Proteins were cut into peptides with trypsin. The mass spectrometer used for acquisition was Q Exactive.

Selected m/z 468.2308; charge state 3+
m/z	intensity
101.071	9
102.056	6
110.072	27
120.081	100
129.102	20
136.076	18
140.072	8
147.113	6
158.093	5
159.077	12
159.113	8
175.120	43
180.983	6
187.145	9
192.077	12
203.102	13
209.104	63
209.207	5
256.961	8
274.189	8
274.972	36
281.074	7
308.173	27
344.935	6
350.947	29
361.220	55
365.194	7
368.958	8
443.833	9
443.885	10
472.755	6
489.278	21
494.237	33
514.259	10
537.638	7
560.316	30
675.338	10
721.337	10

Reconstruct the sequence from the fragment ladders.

The precursor ion (m/z 468.2308, charge 3+) has a neutral mass of 1401.671 Da.

From the C-terminus, the y series, with water plus one proton (19.018) as its origin:
y1 175.120: +156.102 = R
y2 274.189: +99.069 = V
y3 361.220: +87.031 = S
y4 489.278: +128.058 = Q
y5 560.316: +71.038 = A
y6 675.338: +115.022 = D
Remaining mass between the last y ion and MH+: 727.34 = a gap, left open

b-ion series, N-terminus onward, starting at 1.007 (a proton):
b2 209.104: +208.097 = a gap that fits A + H (order open)
b3 308.173: +99.069 = V
b4 365.194: +57.021 = G
b5 494.237: +129.043 = E

The complement of y 675.338 lies 234.11 from b 494.237: a gap that fits A + Y, or F + S, or H + P (order open)

These singly charged ions give only part of the sequence: [208.097]VGE[234.11]DAQSVR.

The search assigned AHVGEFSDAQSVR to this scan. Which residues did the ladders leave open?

The gap of 208.097 is AH, calculated 208.096.
The gap of 234.11 is FS, calculated 234.100.
Its calculated mass is 1401.664 Da, and the precursor gives 1401.671.

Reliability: 99%
Ions assigned:
101.071	Q immonium
102.056	E immonium
110.072	H immonium
120.081	F immonium
158.093	y1-NH3
175.120	y1
209.104	b2
274.189	y2
308.173	b3
361.220	y3
365.194	b4
489.278	y4
494.237	b5
560.316	y5
675.338	y6